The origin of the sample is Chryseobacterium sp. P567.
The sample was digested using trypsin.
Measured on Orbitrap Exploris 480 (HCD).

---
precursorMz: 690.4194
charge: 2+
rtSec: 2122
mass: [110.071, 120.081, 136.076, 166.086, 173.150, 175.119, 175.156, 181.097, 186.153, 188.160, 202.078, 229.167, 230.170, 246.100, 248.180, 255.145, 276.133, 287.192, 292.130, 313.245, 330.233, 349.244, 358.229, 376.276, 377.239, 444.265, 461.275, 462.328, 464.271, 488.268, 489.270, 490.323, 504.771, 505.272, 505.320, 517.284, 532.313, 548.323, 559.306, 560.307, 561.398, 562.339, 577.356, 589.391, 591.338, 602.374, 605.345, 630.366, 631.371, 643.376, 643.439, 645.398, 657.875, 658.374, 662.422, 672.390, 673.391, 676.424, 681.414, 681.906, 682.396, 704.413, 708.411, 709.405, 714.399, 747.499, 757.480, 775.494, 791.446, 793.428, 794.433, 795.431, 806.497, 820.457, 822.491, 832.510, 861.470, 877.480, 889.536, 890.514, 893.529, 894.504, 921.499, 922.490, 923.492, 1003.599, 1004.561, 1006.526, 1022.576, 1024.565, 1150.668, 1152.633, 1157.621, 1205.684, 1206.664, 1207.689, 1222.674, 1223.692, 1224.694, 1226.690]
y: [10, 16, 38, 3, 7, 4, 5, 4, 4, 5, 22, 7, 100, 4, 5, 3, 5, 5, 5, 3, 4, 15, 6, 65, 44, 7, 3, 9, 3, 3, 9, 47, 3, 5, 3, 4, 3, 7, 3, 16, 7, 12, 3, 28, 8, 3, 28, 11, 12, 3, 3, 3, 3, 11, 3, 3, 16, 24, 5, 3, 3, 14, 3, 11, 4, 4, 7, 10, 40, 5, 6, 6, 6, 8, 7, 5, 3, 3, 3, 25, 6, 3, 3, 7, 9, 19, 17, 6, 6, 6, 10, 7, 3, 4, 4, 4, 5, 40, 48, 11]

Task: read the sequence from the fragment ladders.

The precursor is at m/z 690.4194, its charge is 2+, and its neutral mass is 1378.824 Da.

y series, read from the C-terminus, starting from water plus a proton (19.018):
y1 376.276: +357.258 = K(+229.16)
y3 548.323: +172.047 = perhaps D + G (order unknown)
y4 605.345: +57.022 = G
y5 704.413: +99.068 = V
y6 791.446: +87.033 = S
y7 890.514: +99.068 = V
y8 1003.599: +113.085 = L/I
Step from the final y ion to the whole peptide (MH+): 376.23 = F with the terminal +229.16

b series from the N-terminal end, starting value H+ (1.007):
b1 377.239: +376.232 = F with the terminal +229.16
b2 490.323: +113.084 = L/I
b3 589.391: +99.068 = V
b4 676.424: +87.033 = S
b5 775.494: +99.070 = V
b6 832.510: +57.016 = G
b7 889.536: +57.026 = G
b8 1004.561: +115.025 = D
What remains between the final b ion and the whole peptide (MH+, less water)? 357.26 = K(+229.16)

The peptide comes out as [TMT6plex]-FLVSVGGDK[TMT6plex], calculated mass 1378.823 Da. The ladders do not distinguish L from I.

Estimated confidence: firm
Assigned peaks:
  376.276 y1
  548.323 y3
  605.345 y4
  704.413 y5
  791.446 y6
  890.514 y7
  1003.599 y8
  377.239 b1
  490.323 b2
  589.391 b3
  676.424 b4
  775.494 b5
  832.510 b6
  889.536 b7
  1004.561 b8
  757.480 b5-H2O
  349.244 a1
  462.328 a2
  561.398 a3
  747.499 a5
  681.414 parent-H2O++
  681.906 parent-NH3++
  120.081 immonium F
  230.170 cleaved tag
Probably co-isolated: [TMT6plex]-GAMALFGEK[TMT6plex], charge 2, m/z 691.40; its peaks: b2 358.229, b3 489.270, y2 505.320, b4 560.307, y3 562.339, b5 673.391, y4 709.405, b6 820.457, y5 822.491, b7 877.480, y6 893.529, b8 1006.526, y7 1024.565